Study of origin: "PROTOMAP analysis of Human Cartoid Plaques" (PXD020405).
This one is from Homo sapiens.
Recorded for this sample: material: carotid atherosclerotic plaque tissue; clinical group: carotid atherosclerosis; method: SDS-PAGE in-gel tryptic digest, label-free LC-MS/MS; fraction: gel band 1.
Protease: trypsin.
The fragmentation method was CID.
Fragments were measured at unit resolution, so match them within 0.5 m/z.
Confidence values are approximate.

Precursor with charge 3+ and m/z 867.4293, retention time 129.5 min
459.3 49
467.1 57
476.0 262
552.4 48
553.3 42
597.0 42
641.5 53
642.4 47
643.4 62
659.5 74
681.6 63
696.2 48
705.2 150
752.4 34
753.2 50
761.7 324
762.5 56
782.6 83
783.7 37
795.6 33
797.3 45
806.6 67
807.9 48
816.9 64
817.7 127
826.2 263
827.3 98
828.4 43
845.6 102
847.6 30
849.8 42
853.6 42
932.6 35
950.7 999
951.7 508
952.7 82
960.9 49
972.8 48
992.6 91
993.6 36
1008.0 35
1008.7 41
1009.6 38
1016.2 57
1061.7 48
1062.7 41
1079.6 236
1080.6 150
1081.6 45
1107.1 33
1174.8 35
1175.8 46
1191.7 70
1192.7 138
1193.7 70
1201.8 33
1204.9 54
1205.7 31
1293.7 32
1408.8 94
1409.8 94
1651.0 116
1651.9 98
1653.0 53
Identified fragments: {"y4": 552.4, "y5": 681.6, "y6": 782.6, "y7": 853.6, "y8": 950.7, "y8++": 476.0, "b5": 459.3, "b7": 659.5, "b8": 845.6, "b9": 1008.7, "b12": 1293.7, "b15": 1651.0, "b15++": 826.2, "y8-H2O": 932.6, "b7-H2O": 641.5, "b19-H2O++": 1016.2, "y12++ or b13++": 705.2, "y13++ or b14++": 761.7, "b10 or y9": 1079.6, "y10 or b11": 1192.7, "y12 or b13": 1408.8, "y6 isotope": 783.7, "y8 isotope": 951.7, "b15 isotope": 1651.9}
Rank 1: TVSGNTVE[Carbamidomethyl]YALTDLEPATEYTLR (70%)
Observed mass: 2599.266 Da